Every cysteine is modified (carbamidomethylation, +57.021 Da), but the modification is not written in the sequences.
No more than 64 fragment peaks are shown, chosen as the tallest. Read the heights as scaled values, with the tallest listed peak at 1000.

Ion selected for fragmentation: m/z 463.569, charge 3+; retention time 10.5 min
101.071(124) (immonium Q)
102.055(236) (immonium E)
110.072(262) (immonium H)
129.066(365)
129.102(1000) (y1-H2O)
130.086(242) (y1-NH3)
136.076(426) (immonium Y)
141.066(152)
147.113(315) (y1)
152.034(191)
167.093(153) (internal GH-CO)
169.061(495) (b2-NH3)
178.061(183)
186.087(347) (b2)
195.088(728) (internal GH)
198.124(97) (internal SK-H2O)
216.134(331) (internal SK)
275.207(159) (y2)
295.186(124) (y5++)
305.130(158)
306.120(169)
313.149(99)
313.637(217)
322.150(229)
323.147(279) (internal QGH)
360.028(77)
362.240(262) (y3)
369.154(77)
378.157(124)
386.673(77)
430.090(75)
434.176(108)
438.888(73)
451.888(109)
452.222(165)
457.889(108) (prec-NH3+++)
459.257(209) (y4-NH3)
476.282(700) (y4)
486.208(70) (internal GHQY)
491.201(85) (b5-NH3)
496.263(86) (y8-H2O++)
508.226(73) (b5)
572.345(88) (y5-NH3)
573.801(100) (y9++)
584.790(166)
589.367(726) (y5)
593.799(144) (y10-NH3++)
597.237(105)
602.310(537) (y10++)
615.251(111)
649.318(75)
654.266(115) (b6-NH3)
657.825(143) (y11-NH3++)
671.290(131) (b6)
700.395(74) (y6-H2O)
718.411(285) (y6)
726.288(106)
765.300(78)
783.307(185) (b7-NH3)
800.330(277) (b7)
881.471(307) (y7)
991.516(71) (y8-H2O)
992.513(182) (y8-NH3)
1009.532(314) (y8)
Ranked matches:
  GQGHQYELNSKK (99%)
Modified residues: none; Species: Homo sapiens; Observed mass: 1387.685 Da; Order not shown by the fragments: G1-Q2

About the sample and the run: The sample comes from Homo sapiens. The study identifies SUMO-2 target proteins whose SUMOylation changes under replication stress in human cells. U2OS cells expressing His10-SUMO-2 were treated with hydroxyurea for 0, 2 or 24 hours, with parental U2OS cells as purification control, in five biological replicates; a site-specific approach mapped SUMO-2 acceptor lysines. The sample: strain: U2OS; treatment: untreated; time: 0 h; extract: His10-SUMO-2 conjugate purification (denaturing). Protein digestion was performed with trypsin. Fragmentation method: HCD.